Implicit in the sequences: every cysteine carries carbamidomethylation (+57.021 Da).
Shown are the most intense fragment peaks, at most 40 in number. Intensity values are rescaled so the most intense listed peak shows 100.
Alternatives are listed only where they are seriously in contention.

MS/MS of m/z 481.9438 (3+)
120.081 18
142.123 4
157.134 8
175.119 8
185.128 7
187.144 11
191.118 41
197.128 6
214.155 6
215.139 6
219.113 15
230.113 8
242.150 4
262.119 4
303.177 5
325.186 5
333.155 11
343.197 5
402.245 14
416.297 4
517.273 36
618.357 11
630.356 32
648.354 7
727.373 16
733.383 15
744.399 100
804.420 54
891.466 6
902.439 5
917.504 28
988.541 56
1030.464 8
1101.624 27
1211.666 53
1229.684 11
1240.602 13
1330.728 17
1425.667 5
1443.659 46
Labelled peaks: 175.119 is y1 +R | 416.297 is y3 +KL | 618.357 is y5 +SD | 733.383 is y6 +D | 804.420 is y7 +A | 917.504 is y8 +I | 988.541 is y9 +A | 1101.624 is y10 +I | 1229.684 is y11 +Q | 1330.728 is y12 +T | 215.139 is b2 +LT | 343.197 is b3 +Q | 1211.666 is y11-H2O | 197.128 is b2-H2O | 325.186 is b3-H2O | 187.144 is a2 | 157.134 is int IA-CO | 185.128 is int IA | 214.155 is int QI-CO | 230.113 is int TQ | 242.150 is int QI
Top candidate: LTQIAIADSDKLR, almost certain, 99%
Mods: none
Elemental formula: C62H110N18O21
Monoisotopic mass: 1442.8093 Da
Matched intensity: 47%
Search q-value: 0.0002
Residues the ladder does not order: S9-D10, K11-L12

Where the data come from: Protein digestion was performed with trypsin. Analysis was carried out on Orbitrap Fusion Lumos. Note that fragments of known charge are reported as if singly charged.